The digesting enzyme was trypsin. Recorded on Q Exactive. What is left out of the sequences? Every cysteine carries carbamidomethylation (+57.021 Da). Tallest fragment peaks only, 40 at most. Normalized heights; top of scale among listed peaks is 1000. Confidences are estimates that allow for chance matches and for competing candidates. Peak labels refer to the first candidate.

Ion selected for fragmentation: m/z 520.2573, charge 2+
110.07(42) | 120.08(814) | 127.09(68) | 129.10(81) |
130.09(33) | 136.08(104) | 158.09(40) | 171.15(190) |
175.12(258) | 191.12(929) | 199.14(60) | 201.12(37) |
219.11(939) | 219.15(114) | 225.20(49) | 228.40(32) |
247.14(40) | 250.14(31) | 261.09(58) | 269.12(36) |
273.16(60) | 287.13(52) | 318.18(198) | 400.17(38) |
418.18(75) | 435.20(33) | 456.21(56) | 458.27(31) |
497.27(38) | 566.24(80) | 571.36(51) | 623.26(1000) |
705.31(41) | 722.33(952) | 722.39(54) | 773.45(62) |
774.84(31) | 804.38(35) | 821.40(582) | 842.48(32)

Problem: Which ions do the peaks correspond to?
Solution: 120.08 [immonium F] | 158.09 [y1-NH3] | 171.15 [int. VV-CO] | 175.12 [y1] | 191.12 [a2] | 199.14 [int. VV] | 219.11 [b2] | 219.15 [int. FV-CO] | 247.14 [int. FV] | 261.09 [int. ME] | 287.13 [y2-NH3] | 318.18 [b3] | 418.18 [y3-NH3] | 435.20 [y3] | 566.24 [y4] | 623.26 [y5] | 705.31 [y6-NH3] | 722.33 [y6] | 804.38 [y7-NH3] | 821.40 [y7]

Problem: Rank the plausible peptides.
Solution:
  AFVVGMMER (almost certain, 99%)

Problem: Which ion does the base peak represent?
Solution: That's y5 at m/z 623.26, in other words the last 5 residues (GMMER), charge 1+.

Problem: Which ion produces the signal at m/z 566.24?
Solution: m/z 566.24 corresponds to y4, i.e. the last 4 residues (MMER), charge 1+.

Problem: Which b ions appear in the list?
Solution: b2 and b3.